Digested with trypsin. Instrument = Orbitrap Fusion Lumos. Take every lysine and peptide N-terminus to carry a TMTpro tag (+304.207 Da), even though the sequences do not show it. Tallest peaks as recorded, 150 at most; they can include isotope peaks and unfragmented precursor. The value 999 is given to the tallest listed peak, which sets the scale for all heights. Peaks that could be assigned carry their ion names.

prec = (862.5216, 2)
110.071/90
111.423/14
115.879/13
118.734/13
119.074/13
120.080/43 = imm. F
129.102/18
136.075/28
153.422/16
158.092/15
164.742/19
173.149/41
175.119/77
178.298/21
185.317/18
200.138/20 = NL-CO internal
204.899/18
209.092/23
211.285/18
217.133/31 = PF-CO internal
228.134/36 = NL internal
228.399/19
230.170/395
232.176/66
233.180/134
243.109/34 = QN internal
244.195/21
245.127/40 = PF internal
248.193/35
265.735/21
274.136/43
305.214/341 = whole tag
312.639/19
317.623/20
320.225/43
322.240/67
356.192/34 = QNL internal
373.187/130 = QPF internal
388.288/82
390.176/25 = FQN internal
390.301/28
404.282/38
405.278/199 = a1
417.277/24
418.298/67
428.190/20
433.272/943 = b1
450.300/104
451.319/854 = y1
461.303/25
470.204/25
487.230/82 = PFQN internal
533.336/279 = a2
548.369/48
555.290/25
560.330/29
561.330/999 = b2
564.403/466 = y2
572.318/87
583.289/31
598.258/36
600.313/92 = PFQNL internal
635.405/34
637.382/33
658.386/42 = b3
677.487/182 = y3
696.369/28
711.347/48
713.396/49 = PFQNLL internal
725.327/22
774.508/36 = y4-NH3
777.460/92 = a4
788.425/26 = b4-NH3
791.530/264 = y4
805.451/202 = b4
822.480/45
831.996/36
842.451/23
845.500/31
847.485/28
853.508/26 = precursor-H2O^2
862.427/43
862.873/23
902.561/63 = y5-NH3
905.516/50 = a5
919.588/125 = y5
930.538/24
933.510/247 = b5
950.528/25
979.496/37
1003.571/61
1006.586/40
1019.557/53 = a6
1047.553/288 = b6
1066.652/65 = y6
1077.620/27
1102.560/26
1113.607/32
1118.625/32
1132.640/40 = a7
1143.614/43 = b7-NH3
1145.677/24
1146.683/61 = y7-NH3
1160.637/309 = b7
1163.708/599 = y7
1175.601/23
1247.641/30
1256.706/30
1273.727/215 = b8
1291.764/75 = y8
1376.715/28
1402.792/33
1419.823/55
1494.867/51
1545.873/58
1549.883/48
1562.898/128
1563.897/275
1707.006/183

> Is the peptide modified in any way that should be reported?
Negative.

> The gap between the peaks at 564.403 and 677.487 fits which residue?
The step is 113.084; leucine or isoleucine (L/I) has residue mass 113.084 and matches it.

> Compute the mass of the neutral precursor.
Mass (neutral) 1723.029 Da, computed as (m/z − 1.00728) × 2.

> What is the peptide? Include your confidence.
QQPFQNLLK
Posterior probability: 99%

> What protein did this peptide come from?
Regulator of nonsense transcripts 2 (Upf2, A2AT37), residues 348 to 356.